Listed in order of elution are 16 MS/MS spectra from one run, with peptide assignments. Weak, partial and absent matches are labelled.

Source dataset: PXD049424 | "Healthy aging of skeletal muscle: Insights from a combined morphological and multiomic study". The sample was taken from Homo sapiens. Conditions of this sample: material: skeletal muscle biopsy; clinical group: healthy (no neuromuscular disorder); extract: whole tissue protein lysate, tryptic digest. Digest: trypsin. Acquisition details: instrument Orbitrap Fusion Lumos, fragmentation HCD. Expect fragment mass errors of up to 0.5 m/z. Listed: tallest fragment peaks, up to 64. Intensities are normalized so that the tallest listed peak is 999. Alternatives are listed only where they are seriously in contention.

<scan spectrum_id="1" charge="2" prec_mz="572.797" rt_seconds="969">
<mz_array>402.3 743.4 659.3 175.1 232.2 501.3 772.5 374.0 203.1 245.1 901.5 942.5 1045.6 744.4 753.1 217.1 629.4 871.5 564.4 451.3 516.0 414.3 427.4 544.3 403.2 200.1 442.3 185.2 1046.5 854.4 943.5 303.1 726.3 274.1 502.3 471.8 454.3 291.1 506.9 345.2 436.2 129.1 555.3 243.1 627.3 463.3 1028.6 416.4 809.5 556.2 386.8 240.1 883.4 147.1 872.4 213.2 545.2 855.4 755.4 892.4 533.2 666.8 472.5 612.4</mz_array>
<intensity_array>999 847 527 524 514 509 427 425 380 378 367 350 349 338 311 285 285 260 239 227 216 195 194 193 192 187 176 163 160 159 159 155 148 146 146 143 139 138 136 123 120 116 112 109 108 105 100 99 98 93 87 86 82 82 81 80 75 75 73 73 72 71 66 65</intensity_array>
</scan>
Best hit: VCAQNQVGIGR
Confidence: 90%
Taxon: Homo sapiens
Peak identities: 175.1 [y1+ or a2+] | 185.2 [b2-H2O+] | 203.1 [b2+] | 232.2 [y2+] | 274.1 [b3+] | 345.2 [y3+] | 402.3 [y4+] | 403.2 [y4+ iso1] | 436.2 [y8++] | 471.8 [y9++] | 501.3 [y5+] | 502.3 [y5+ iso1] | 612.4 [y6-NH3+] | 627.3 [b6-NH3+] | 629.4 [y6+] | 726.3 [b7-NH3+] | 743.4 [y7+] | 744.4 [y7+ iso1] | 871.5 [y8+] | 872.4 [y8+ iso1] | 942.5 [y9+] | 943.5 [y9+ iso1] | 1028.6 [y10-NH3+] | 1045.6 [y10+] | 1046.5 [y10+ iso1]

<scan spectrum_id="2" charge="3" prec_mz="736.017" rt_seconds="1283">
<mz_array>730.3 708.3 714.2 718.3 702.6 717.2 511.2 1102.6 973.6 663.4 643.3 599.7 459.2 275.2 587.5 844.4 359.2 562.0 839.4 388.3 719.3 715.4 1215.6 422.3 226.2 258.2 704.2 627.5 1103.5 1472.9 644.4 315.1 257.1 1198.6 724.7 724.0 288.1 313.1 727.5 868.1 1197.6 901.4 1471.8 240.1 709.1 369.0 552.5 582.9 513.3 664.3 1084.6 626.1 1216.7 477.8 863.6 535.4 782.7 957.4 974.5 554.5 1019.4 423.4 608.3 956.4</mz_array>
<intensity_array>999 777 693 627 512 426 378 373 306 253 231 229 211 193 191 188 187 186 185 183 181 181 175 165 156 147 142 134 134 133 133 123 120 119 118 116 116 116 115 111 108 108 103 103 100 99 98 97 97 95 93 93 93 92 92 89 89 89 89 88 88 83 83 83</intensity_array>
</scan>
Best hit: QAEDRC[+31.9898]KQLEEEQQALQK
Confidence: 30%
Peak identities: 257.1 [y2-H2O+] | 258.2 [y2-NH3+] | 275.2 [y2+] | 369.0 [b9+++] | 388.3 [y3+] | 459.2 [y4+] | 587.5 [y5+] | 608.3 [y10++ or b10-H2O++] | 717.2 [b6-H2O+] | 718.3 [b6-NH3+] | 719.3 [b6-NH3+ iso1] | 730.3 [precursor-H2O+++] | 844.4 [y7+] | 957.4 [b16-H2O++] | 973.6 [y8+] | 974.5 [y8+ iso1] | 1102.6 [y9+] | 1103.5 [y9+ iso1] | 1215.6 [y10+] | 1216.7 [y10+ iso1] | 1471.8 [y12+]

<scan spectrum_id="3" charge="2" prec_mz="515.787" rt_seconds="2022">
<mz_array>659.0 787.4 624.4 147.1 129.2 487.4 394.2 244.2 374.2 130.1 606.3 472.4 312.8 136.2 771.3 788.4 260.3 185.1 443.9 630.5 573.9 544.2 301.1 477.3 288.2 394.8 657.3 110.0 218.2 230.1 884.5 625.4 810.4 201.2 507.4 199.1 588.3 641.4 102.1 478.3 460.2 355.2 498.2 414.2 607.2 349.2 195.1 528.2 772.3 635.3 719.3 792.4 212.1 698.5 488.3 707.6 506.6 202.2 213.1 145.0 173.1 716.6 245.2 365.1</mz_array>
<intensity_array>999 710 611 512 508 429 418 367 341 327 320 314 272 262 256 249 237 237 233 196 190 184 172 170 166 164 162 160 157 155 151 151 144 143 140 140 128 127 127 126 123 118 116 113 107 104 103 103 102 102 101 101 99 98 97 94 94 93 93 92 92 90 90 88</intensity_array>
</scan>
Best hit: SGVYHINLK
Confidence: 99%
Taxon: Homo sapiens
Order not fixed by the main ion series: none
Peak identities: 110.0 [Imm-H] | 136.2 [Imm-Y] | 145.0 [b2+] | 147.1 [y1+] | 244.2 [b3+ or y4++] | 260.3 [y2+] | 312.8 [y5++] | 374.2 [y3+] | 394.2 [y6++] | 443.9 [y7++] | 472.4 [y8++] | 487.4 [y4+] | 488.3 [y4+ iso1] | 544.2 [b5+] | 624.4 [y5+] | 625.4 [y5+ iso1] | 657.3 [b6+] | 771.3 [b7+] | 772.3 [b7+ iso1] | 787.4 [y6+] | 788.4 [y6+ iso1] | 884.5 [b8+]

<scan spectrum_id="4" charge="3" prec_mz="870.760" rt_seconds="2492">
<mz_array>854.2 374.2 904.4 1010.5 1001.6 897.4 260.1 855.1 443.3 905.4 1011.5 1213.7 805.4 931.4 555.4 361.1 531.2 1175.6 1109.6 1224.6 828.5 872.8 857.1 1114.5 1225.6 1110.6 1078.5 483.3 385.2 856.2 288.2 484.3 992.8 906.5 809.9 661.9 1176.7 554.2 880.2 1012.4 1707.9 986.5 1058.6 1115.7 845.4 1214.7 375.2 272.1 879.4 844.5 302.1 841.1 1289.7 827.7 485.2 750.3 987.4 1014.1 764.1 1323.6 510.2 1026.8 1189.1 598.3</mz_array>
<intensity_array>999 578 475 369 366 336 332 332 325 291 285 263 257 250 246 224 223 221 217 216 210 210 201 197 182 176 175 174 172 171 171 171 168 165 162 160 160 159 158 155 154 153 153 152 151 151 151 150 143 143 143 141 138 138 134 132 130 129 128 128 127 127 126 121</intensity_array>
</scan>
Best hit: NSSGHAQGSAIVNVLDRPGPC[+47.9847]QNLK
Confidence: 35%
Peak identities: 260.1 [y2+] | 272.1 [b3-NH3+] | 374.2 [y3+] | 375.2 [y3+ iso1] | 483.3 [b5+] | 554.2 [b6+] | 555.4 [b12++] | 661.9 [b14++] | 750.3 [y6+] | 854.2 [b17++] | 879.4 [b10-H2O+] | 897.4 [b10+] | 904.4 [y8+] | 905.4 [y8+ iso1] | 931.4 [b19++] | 1010.5 [b11+] | 1011.5 [b11+ iso1] | 1109.6 [b12+] | 1110.6 [b12+ iso1] | 1175.6 [y10+] | 1176.7 [y10+ iso1]

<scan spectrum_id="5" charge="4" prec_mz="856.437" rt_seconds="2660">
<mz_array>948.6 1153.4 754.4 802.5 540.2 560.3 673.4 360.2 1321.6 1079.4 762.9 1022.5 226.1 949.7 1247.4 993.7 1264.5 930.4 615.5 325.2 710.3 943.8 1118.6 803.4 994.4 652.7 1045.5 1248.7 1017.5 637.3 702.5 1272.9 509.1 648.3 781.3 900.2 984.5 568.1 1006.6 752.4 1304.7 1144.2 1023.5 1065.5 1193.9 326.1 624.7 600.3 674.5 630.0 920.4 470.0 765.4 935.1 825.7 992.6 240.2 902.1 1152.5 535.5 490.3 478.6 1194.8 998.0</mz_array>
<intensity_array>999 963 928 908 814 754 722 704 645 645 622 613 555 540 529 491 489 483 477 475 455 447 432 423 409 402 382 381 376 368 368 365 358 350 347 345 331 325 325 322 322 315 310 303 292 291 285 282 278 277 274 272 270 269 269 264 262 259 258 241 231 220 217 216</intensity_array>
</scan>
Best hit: ASAAPKPEPVPVQKPTVTSVCSETSQELAEGQR isolated at M+1
Confidence: 90%
Peak identities: 360.2 [y3+] | 560.3 [y5+] | 600.3 [b18+++] | 673.4 [y6+] | 674.5 [y6+ iso1] | 752.4 [b8+] | 802.5 [y7+] | 803.4 [y7+ iso1] | 825.7 [y23+++ or b25-H2O+++] | 900.2 [b18++] | 930.4 [y8+] | 943.8 [b19++] | 948.6 [b10+] | 949.7 [b10+ iso1] | 1017.5 [y9+] | 1118.6 [y10+] | 1152.5 [b23++]

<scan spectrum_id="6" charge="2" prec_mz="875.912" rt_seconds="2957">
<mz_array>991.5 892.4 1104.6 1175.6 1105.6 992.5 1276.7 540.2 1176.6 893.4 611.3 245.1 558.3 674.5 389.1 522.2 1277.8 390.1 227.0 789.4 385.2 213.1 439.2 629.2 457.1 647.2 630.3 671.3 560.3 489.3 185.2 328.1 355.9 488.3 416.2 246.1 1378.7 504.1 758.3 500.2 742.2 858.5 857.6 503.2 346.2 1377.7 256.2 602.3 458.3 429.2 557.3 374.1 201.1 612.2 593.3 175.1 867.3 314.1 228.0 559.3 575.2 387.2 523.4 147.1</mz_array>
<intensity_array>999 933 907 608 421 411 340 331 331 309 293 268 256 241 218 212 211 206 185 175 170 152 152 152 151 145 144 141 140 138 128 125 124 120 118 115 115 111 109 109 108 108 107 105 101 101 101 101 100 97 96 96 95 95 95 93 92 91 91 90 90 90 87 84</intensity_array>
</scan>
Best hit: EDETTALVCDNGSGLVK
Confidence: 90%
Taxon: Homo sapiens
Peak identities: 147.1 [y1+] | 227.0 [b2-H2O+] | 245.1 [b2+] | 346.2 [a3+] | 374.1 [b3+] | 416.2 [y4+] | 457.1 [b4-H2O+] | 503.2 [y5+] | 558.3 [b5-H2O+] | 559.3 [b5-H2O+ iso1] | 560.3 [y6+] | 629.2 [b6-H2O+] | 647.2 [b6+] | 674.5 [y7+] | 789.4 [y8+] | 892.4 [y9+] | 893.4 [y9+ iso1] | 991.5 [y10+] | 992.5 [y10+ iso1] | 1104.6 [y11+] | 1105.6 [y11+ iso1] | 1175.6 [y12+] | 1176.6 [y12+ iso1] | 1276.7 [y13+] | 1277.8 [y13+ iso1] | 1377.7 [y14+]

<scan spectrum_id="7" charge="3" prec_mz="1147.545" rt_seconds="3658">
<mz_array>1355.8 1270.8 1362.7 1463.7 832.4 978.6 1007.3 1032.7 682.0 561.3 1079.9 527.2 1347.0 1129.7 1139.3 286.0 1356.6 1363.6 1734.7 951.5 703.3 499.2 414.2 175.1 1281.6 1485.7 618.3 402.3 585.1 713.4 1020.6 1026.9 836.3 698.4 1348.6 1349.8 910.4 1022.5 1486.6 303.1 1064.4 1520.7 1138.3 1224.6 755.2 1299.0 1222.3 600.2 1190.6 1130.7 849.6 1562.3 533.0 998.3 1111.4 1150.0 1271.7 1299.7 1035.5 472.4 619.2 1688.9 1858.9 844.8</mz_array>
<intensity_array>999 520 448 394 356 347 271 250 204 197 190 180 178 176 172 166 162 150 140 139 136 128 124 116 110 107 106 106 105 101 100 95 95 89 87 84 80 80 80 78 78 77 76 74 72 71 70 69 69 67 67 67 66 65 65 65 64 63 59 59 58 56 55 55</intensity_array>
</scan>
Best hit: GFP[+15.9949]GDAGLP[+15.9949]GPP[+15.9949]GFLGPP[+15.9949]GPAGTP[+15.9949]GQIDCDTDVKR
Confidence: 35%
Peak identities: 175.1 [y1+] | 303.1 [y2+] | 402.3 [y3+] | 533.0 [y9++] | 561.3 [b6+] | 600.2 [b7-H2O+] | 618.3 [b7+ or y5+] | 682.0 [y12++] | 703.3 [a8+] | 713.4 [b8-H2O+] | 836.3 [y7+] | 951.5 [y8+] | 978.6 [y19++] | 1007.3 [y20++] | 1064.4 [y9+] | 1079.9 [y33+++] | 1111.4 [b12+] | 1222.3 [y24++] | 1270.8 [y25++] | 1299.0 [y26++] | 1355.8 [y27++] | 1362.7 [y12+] | 1363.6 [y12+ iso1] | 1463.7 [y13+] | 1485.7 [b16+] | 1486.6 [b16+ iso1] | 1520.7 [y14+] | 1562.3 [y32++] | 1688.9 [y16+] | 1734.7 [b19-H2O+] | 1858.9 [y18+]

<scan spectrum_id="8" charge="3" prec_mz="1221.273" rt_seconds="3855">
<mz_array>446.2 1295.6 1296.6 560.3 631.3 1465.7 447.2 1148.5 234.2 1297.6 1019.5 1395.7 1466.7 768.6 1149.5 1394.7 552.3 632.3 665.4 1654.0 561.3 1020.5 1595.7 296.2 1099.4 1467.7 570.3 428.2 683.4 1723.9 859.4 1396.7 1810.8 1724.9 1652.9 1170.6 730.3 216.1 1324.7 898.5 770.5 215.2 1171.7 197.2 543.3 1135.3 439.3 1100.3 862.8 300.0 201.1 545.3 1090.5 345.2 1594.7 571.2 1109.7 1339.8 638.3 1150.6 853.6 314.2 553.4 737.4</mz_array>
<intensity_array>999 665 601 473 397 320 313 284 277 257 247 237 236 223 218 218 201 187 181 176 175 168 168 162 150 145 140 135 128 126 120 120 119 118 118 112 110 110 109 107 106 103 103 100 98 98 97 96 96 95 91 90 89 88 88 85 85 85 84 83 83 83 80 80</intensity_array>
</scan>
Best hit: LTVAGGAISKPLTDQTVAESQEAVFECEVANPDSKG
Confidence: 90%
Taxon: Homo sapiens
Peak identities: 197.2 [b2-H2O+] | 215.2 [b2+] | 296.2 [b3-H2O+] | 314.2 [b3+] | 552.3 [b7-H2O+] | 553.4 [b7-H2O+ iso1] | 570.3 [b7+] | 665.4 [b8-H2O+] | 683.4 [b8+] | 770.5 [b9+] | 853.6 [b18-H2O++] | 862.8 [b18++] | 898.5 [b10+] | 1019.5 [y10+] | 1020.5 [y10+ iso1] | 1099.4 [b22++] | 1148.5 [y11+] | 1149.5 [y11+ iso1] | 1295.6 [y12+] | 1296.6 [y12+ iso1] | 1324.7 [b14+] | 1394.7 [y13+] | 1395.7 [y13+ iso1] | 1465.7 [y14+] | 1466.7 [y14+ iso1] | 1594.7 [y15+] | 1652.9 [b17+] | 1723.9 [b18+] | 1724.9 [b18+ iso1]

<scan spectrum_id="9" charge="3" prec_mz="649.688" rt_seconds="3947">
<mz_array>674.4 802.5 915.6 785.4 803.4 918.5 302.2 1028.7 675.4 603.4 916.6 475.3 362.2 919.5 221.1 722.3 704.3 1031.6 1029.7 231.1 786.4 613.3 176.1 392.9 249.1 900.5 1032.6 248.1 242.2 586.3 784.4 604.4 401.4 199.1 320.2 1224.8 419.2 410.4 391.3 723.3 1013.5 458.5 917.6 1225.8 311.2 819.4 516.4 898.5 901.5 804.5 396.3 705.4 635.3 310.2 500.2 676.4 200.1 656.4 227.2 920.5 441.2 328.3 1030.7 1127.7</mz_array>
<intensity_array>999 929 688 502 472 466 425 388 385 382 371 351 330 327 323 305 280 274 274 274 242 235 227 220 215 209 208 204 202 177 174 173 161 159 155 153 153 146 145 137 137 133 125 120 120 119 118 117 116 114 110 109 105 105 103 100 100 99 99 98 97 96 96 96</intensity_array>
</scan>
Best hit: FTAVTDSPVLLQAQLNTK isolated at M+1
Confidence: 60%
Lower-ranked matches: FTAVTDSPVLLQ(+0.98)AQLNTK, probability 10%; FTAVTDSPVLLQAQ(+0.98)LNTK, probability 10%
Taxon: Homo sapiens
Peak identities under the best match: 221.1 [a2+] | 231.1 [b2-H2O+ or y2-NH3+] | 248.1 [y2+] | 249.1 [b2+] | 302.2 [b3-H2O+ or y5++] | 320.2 [b3+] | 362.2 [y3+] | 391.3 [a4+] | 419.2 [b4+] | 458.5 [y8++] | 475.3 [y4+] | 516.4 [b10++] | 586.3 [y5-NH3+] | 603.4 [y5+] | 604.4 [y5+ iso1] | 635.3 [b6+] | 656.4 [y12++ or y6-H2O+] | 674.4 [y6+] | 675.4 [y6+ iso1] | 704.3 [b7-H2O+] | 705.4 [b7-H2O+ iso1] | 722.3 [b7+] | 723.3 [b7+ iso1] | 785.4 [y7-NH3+] | 786.4 [y7-NH3+ iso1] | 802.5 [y7+] | 803.4 [y7+ iso1] | 819.4 [b8+] | 898.5 [y8-NH3+] | 915.6 [y8+] | 916.6 [y8+ iso1] | 918.5 [b9+] | 919.5 [b9+ iso1] | 1013.5 [b10-H2O+] | 1028.7 [y9+] | 1029.7 [y9+ iso1] | 1031.6 [b10+] | 1032.6 [b10+ iso1] | 1127.7 [y10+] | 1224.8 [y11+] | 1225.8 [y11+ iso1]

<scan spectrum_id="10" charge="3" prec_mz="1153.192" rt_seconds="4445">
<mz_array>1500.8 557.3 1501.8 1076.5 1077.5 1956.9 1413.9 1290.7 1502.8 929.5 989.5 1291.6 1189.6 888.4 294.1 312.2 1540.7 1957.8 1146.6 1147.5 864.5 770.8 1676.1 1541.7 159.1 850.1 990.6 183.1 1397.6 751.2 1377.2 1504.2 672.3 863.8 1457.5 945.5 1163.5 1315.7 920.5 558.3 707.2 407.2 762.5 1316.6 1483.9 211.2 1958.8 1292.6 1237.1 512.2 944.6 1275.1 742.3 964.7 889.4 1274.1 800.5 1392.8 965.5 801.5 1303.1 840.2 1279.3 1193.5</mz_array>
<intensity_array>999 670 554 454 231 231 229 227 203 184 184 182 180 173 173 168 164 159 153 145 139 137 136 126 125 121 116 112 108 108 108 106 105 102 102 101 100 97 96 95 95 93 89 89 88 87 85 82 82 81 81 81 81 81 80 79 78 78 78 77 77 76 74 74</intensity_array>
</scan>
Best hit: KFCAGGSYVGEDCP[+15.9949]Q[-17.0265]WMVPITISTSEDPNQAK
Confidence: 35%
Peak identities: 159.1 [Imm-W] | 557.3 [y5+] | 558.3 [y5+ iso1] | 672.3 [y6+] | 751.2 [y14++] | 800.5 [y15++] | 801.5 [y7+] | 864.5 [b16++] | 888.4 [y8+] | 889.4 [y8+ iso1] | 989.5 [y9+] | 990.6 [y9+ iso1] | 1076.5 [y10+] | 1077.5 [y10+ iso1] | 1189.6 [y11+] | 1290.7 [y12+] | 1291.6 [y12+ iso1] | 1500.8 [y14+] | 1501.8 [y14+ iso1] | 1540.7 [y29++]

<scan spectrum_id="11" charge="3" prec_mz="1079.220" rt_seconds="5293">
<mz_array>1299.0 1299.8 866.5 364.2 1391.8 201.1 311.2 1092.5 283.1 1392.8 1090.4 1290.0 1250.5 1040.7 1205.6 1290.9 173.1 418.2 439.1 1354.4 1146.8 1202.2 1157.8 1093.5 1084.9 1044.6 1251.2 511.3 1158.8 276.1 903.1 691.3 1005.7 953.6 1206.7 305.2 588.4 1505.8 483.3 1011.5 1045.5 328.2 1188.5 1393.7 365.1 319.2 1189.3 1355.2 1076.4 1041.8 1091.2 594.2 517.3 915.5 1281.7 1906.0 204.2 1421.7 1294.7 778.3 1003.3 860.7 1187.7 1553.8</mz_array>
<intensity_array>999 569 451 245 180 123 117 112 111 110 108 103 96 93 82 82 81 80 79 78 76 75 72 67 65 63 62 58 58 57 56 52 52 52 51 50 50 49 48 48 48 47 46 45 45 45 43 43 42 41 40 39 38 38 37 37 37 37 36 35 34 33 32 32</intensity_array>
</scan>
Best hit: SIYFQPPSFYVSAQDLPHIENGGVAVLTGK isolated at M+1
Confidence: 65%
Lower-ranked matches: SIYFQPPSFYVSAQ(+0.98)DLPHIENGGVAVLTGK, probability 15%
Peak identities under the best match: 173.1 [a2+] | 201.1 [b2+] | 204.2 [y2+] | 305.2 [y3+] | 311.2 [b5-H2O++] | 364.2 [b3+] | 365.1 [b3+ iso1] | 418.2 [y4+] | 483.3 [a4+] | 511.3 [b4+] | 517.3 [y5+] | 588.4 [y6+] | 915.5 [y10+] | 953.6 [y19++] | 1003.3 [y20++] | 1044.6 [y11+] | 1045.5 [y11+ iso1] | 1157.8 [y12+] | 1158.8 [y12+ iso1] | 1250.5 [y24++] | 1290.0 [y25-H2O++] | 1294.7 [y13+] | 1299.0 [y25++] | 1391.8 [y14+] | 1392.8 [y14+ iso1] | 1906.0 [y19+]

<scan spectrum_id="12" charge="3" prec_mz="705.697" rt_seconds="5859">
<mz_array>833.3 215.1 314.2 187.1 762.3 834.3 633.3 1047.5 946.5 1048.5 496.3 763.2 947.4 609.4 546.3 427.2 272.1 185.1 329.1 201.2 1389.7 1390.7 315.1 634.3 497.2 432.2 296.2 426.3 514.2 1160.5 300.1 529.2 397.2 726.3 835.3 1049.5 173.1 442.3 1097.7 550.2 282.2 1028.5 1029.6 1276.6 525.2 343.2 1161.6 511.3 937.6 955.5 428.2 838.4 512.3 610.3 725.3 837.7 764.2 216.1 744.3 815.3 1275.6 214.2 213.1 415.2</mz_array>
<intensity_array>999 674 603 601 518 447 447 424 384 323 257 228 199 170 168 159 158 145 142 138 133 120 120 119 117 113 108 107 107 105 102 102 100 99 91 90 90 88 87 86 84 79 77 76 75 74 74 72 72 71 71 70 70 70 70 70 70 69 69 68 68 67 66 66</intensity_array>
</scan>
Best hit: DVVLSIVNDLTIAESNCPRG
Confidence: 90%
Taxon: Homo sapiens
Peak identities: 187.1 [a2+] | 215.1 [b2+] | 296.2 [b3-H2O+] | 314.2 [b3+] | 329.1 [y3+] | 415.2 [y4-NH3+] | 427.2 [b4+] | 432.2 [y4+] | 496.3 [b5-H2O+] | 514.2 [b5+] | 529.2 [y5-NH3+] | 546.3 [y5+] | 609.4 [b6-H2O+] | 610.3 [b6-H2O+ iso1] | 633.3 [y6+] | 634.3 [y6+ iso1] | 726.3 [b7+] | 744.3 [y7-H2O+] | 762.3 [y7+] | 763.2 [y7+ iso1] | 815.3 [y8-H2O+] | 833.3 [y8+] | 834.3 [y8+ iso1] | 937.6 [b9-H2O+] | 946.5 [y9+] | 947.4 [y9+ iso1] | 955.5 [b9+] | 1047.5 [y10+] | 1048.5 [y10+ iso1] | 1160.5 [y11+] | 1161.6 [y11+ iso1] | 1275.6 [y12+] | 1389.7 [y13+] | 1390.7 [y13+ iso1]

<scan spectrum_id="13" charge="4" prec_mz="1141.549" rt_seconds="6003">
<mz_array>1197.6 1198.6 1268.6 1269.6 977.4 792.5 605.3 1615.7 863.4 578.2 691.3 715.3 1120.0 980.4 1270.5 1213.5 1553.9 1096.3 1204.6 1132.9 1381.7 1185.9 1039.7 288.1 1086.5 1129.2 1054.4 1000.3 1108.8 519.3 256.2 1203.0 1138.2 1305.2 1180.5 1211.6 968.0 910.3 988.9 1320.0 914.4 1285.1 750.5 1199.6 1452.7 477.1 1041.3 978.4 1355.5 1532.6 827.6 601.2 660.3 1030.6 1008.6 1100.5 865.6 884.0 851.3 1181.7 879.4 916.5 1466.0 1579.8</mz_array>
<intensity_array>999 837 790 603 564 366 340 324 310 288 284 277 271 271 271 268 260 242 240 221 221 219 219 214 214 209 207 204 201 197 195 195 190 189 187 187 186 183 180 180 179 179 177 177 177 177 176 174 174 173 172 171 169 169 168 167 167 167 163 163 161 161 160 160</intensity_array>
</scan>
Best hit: IYKNPVYEDFDFSEAPMFTQPLVNTYAIAGYNATLNCSVR isolated at M+1
Confidence: 75%
Lower-ranked matches: IYKNPVYEDFDFSEAPMFTQPLVN[+0.9840]TYAIAGYNATLNCSVR, probability 5%
Taxon: Homo sapiens
Peak identities under the best match: 256.2 [y2-H2O+] | 519.3 [b4+] | 578.2 [y5+] | 691.3 [y6+] | 715.3 [b6+] | 792.5 [y7+] | 863.4 [y8+] | 977.4 [y9+] | 978.4 [y9+ iso1] | 1180.5 [y11-NH3+] | 1181.7 [y11-NH3+ iso1] | 1197.6 [y11+] | 1198.6 [y11+ iso1] | 1203.0 [b20-H2O++] | 1268.6 [y12+] | 1381.7 [y13+] | 1452.7 [y14+] | 1615.7 [y15+]

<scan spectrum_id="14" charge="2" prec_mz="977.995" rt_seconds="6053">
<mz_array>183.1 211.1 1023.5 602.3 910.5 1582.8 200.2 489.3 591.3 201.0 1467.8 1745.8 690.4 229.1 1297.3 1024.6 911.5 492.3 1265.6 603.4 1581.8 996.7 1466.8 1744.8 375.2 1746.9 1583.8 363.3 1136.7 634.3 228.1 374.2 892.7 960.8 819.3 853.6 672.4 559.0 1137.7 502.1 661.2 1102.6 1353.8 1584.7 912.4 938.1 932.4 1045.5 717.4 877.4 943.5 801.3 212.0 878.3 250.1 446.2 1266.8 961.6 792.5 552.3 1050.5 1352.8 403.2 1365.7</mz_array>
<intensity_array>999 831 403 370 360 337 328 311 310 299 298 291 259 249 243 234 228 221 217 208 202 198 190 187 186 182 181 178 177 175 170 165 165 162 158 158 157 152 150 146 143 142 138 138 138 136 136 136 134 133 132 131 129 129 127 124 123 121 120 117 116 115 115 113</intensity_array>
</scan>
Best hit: PIYDGGSEILGYVVEICK
Confidence: 90%
Taxon: Homo sapiens
Peak identities: 183.1 [a2+] | 211.1 [b2+] | 250.1 [y2+] | 363.3 [y3+] | 374.2 [b3+] | 489.3 [b4+] | 492.3 [y4+] | 591.3 [y5+] | 672.4 [b7-H2O+ or y6-H2O+] | 690.4 [y6+ or b7+] | 801.3 [b8-H2O+] | 819.3 [b8+] | 853.6 [y7+] | 910.5 [y8+] | 911.5 [y8+ iso1] | 932.4 [b9+] | 1023.5 [y9+] | 1024.6 [y9+ iso1] | 1045.5 [b10+] | 1102.6 [b11+] | 1136.7 [y10+] | 1137.7 [y10+ iso1] | 1265.6 [b12+ or y11+] | 1352.8 [y12+] | 1466.8 [y14+] | 1581.8 [y15+] | 1744.8 [y16+]

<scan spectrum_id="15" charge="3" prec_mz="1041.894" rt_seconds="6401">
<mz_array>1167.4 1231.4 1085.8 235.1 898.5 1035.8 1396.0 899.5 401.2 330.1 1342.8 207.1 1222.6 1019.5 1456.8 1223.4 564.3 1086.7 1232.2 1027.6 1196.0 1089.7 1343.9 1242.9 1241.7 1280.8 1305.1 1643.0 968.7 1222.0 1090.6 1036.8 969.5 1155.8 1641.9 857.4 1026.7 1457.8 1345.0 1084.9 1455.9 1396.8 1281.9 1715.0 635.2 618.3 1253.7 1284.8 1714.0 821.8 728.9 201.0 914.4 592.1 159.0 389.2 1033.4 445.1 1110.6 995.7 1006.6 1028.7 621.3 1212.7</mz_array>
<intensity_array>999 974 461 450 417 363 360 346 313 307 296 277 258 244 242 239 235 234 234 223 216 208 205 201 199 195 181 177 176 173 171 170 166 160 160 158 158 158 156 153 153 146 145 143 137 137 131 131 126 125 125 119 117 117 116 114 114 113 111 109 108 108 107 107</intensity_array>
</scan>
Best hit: YAVDDVQYVDEIASVLTSQ(+0.98)KPSVLLTLR
Confidence: 75%
Peak identities: 207.1 [a2+] | 235.1 [b2+] | 389.2 [y3+] | 401.2 [y7++] | 564.3 [b5+] | 728.9 [y13++] | 857.4 [y16++] | 898.5 [y8+] | 914.4 [y17++] | 1026.7 [y9+] | 1085.8 [y20++] | 1155.8 [y10+] | 1167.4 [y21++] | 1231.4 [y22++] | 1280.8 [y23++] | 1396.0 [y25++] | 1456.8 [y13+] | 1457.8 [y13+ iso1] | 1643.0 [y15+] | 1714.0 [y16+] | 1715.0 [y16+ iso1]

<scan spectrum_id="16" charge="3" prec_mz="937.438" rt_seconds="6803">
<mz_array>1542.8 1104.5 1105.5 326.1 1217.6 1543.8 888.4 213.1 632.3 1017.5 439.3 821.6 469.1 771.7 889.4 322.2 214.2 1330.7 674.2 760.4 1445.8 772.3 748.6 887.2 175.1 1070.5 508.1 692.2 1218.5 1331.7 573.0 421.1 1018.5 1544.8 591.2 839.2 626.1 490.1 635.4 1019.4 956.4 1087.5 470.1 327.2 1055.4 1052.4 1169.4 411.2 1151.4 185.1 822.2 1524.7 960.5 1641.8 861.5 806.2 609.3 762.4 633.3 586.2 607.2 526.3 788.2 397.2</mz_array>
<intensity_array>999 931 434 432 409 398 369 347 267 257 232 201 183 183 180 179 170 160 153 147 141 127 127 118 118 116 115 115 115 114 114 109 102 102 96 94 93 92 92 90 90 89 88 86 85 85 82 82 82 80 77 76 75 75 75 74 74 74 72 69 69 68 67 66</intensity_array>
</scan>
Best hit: VNPDC[+47.9847]GSTTFVVPDLLSEQQYFFR
Confidence: 30%
Peak identities: 175.1 [y1+] | 322.2 [y2+] | 609.3 [y9++] | 626.1 [b12-H2O++] | 632.3 [y4+] | 633.3 [y4+ iso1] | 760.4 [y5+] | 771.7 [y12++] | 788.2 [b15-H2O++] | 821.6 [y13++] | 822.2 [b8+] | 888.4 [y6+] | 889.4 [y6+ iso1] | 1017.5 [y7+] | 1018.5 [y7+ iso1] | 1052.4 [b10-H2O+] | 1070.5 [b10+] | 1087.5 [y8-NH3+] | 1104.5 [y8+] | 1105.5 [y8+ iso1] | 1151.4 [b11-H2O+] | 1169.4 [b11+] | 1217.6 [y9+] | 1218.5 [y9+ iso1] | 1330.7 [y10+] | 1331.7 [y10+ iso1] | 1445.8 [y11+] | 1524.7 [y12-H2O+] | 1542.8 [y12+] | 1543.8 [y12+ iso1] | 1641.8 [y13+]